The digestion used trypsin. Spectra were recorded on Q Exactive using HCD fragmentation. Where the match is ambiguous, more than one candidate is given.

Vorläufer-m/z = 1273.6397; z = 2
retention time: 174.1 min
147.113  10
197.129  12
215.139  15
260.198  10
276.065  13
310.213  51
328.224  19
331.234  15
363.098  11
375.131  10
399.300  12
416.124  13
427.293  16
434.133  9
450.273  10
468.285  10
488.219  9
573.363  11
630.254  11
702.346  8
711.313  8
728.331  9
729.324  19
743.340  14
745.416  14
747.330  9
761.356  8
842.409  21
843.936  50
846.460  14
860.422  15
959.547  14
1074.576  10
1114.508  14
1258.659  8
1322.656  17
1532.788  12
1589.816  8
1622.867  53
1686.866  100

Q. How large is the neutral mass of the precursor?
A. M = (m/z − 1.00728) × 2 = 2545.265 Da.

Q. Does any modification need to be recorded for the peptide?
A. Yes. Modification list: carbamidomethylation on C5 and oxidation on M14.

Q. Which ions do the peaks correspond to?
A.
y1 147.113
y2 260.198
y3 331.234
y5 573.363
y7 745.416
y8 846.460
y9 959.547
y10 1074.576
y12 1322.656
y14 1532.788
y15 1589.816
y16 1686.866
y16²⁺ 843.936
b2 215.139
b3 328.224
b4 427.293
b6 702.346
b8 860.422
y12-CH4SO 1258.659
y16-CH4SO 1622.867
b2-H2O 197.129
b3-H2O 310.213
b8-H2O 842.409
a4 399.300
int C[Carbamidomethyl]D 276.065
int C[Carbamidomethyl]DS 363.098
int C[Carbamidomethyl]DSA 434.133
int LVC[Carbamidomethyl]D 488.219

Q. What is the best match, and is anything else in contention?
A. LTLVC[Carbamidomethyl]DSAPGPITM[Oxidation]DLTGDLEALK, 0.99

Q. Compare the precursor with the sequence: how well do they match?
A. The m/z should be 1273.6400 in theory, so the error is -0.3 ppm.